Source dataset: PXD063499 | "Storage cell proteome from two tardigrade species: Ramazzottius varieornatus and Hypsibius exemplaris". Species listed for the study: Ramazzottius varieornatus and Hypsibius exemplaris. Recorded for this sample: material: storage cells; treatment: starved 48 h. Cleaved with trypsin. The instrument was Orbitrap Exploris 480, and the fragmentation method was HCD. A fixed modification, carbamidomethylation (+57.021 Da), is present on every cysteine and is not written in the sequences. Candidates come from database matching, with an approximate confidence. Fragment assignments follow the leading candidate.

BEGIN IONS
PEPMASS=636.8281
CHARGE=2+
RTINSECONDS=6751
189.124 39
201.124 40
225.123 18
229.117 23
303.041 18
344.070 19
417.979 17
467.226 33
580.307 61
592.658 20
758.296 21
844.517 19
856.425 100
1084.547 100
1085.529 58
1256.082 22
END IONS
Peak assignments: y2 = 189.124 | b2 = 229.117 | b4 = 467.226 | b5 = 580.307 | b7 = 856.425 | b9 = 1084.547 | a2 = 201.124
Peptide call: IDTHLFELDLG [very high]
Modified residues: none; Precursor error: +1.5 ppm; Intensity explained: 65%; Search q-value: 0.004; Protein: Uncharacterized protein (RvY_01002-1, A0A1D1UES0); Organism: Ramazzottius varieornatus; Peptide ends: one end was not made by the enzyme; Order taken from the database: I1-D2, T3-H4, F6-E7, L8-D9, L10-G11